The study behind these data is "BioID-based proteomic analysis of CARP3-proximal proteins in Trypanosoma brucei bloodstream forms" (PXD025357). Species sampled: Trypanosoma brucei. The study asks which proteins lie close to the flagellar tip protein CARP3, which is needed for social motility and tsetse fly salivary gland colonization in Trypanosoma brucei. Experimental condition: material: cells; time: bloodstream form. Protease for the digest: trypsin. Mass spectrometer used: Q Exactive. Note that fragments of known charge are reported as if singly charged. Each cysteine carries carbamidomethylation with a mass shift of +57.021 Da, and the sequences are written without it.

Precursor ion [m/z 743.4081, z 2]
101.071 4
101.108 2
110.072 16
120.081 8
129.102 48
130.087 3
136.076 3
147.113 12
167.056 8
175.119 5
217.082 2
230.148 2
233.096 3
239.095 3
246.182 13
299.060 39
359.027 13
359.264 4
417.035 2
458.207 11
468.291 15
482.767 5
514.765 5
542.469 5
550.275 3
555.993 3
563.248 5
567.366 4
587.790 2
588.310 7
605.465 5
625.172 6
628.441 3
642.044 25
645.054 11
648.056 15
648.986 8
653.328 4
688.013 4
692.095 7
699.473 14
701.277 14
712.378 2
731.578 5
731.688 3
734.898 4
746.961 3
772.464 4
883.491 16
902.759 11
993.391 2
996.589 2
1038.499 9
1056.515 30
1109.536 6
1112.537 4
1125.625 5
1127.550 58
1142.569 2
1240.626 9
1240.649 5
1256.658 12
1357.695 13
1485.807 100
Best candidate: KTMEINTTHAIVK
Est. probability: 99%
PTMs: none
Molecular formula: C64H112N18O20S
Calculated mass: 1484.8021 Da
Mass error: -0.3 ppm
Backbone bonds with an ion: 10 of 12
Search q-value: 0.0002
Source protein: Heat shock protein 83 (HSP83, P12861)
Taxon: Trypanosoma brucei
Measured neutral mass: 1484.802 Da
Peaks accounted for: 147.113 y1+ +K, 246.182 y2+ +V, 359.264 y3+ +I, 567.366 y5+ +HA, 883.491 y8+ +NTT, 996.589 y9+ +I, 1125.625 y10+ +E, 1256.658 y11+ +M, 1357.695 y12+ +T, 230.148 b2+ +KT, 1056.515 b9+, 1127.550 b10+ +A, 1240.626 b11+ +I, 129.102 y1-H2O+, 130.087 y1-NH3+, 1038.499 b9-H2O+, 1109.536 b10-H2O+, 101.108 a1+, 734.898 parent-NH3++, 1485.807 parent+, 110.072 imm. H